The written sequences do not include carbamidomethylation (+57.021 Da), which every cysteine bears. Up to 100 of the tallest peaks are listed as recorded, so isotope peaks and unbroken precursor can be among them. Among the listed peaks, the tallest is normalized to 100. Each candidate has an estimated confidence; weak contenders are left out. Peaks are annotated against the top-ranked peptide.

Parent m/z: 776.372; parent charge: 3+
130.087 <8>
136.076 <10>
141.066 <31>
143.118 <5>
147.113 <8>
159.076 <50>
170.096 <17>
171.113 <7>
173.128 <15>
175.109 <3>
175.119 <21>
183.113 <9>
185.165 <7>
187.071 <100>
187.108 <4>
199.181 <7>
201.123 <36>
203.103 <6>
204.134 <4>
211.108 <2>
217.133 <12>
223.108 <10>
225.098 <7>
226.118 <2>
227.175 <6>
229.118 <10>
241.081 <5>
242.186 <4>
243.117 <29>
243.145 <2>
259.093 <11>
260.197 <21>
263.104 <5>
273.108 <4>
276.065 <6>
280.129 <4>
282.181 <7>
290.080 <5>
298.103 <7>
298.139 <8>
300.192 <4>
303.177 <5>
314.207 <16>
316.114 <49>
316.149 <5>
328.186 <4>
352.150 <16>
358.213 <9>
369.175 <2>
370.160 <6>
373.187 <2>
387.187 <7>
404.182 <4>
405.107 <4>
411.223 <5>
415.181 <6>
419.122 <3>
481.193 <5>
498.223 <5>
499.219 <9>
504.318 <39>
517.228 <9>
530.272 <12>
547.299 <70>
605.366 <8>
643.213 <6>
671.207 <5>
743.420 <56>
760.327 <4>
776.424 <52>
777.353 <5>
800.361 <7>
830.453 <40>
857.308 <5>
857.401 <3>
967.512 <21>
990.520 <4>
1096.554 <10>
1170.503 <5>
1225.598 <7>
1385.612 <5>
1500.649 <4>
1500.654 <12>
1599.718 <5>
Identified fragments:
175.119,y1
303.177,y2
547.299,y4
743.420,y6
830.453,y7
967.512,y8
1096.554,y9
1225.598,y10
1500.654,y12
1599.718,y13
800.361,y13++
187.071,b2
316.114,b3
415.181,b4
530.272,y4-NH3
298.103,b3-H2O
159.076,a2
387.187,a4
173.128,internal-SL-CO
183.113,internal-SL-H2O
187.108,internal-VS
199.181,internal-LL-CO
201.123,internal-SL
211.108,internal-EV-H2O
225.098,internal-HS
227.175,internal-LL
229.118,internal-EV
241.081,internal-EE-H2O
259.093,internal-EE
276.065,internal-DC
282.181,internal-VSL-H2O
290.080,internal-CE
298.139,internal-EVS-H2O
300.192,internal-VSL
314.207,internal-SLL
316.149,internal-EVS
328.186,internal-LVD
373.187,internal-PFQ
405.107,internal-DCE
419.122,internal-CEE
First choice: GEEVSLLVDCEEHSPVPFQR
Conf.: firm, 99%
Modified residues: only the fixed ones
Elemental formula: C100H155N27O35S
Explained intensity: 61%
Backbone bonds with an ion: 13 of 19
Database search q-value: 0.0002
Protein: Collagen alpha-1(XV) chain (COL15A1, F6Q947)
Protein positions: 169-188
Observed mass: 2326.094 Da
Order not shown by the fragments: G1-E2, S5-L7, D9-C10, P15-V16, P17-F18

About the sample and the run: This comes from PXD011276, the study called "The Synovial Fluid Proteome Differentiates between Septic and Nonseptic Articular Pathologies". The sample analysed here came from Equus caballus. Conditions of this sample: material: synovial fluid; health: osteochondrosis; extract: ProteoMiner low-abundance protein enrichment, on-bead tryptic digest. Protease used: trypsin. Run on Q Exactive.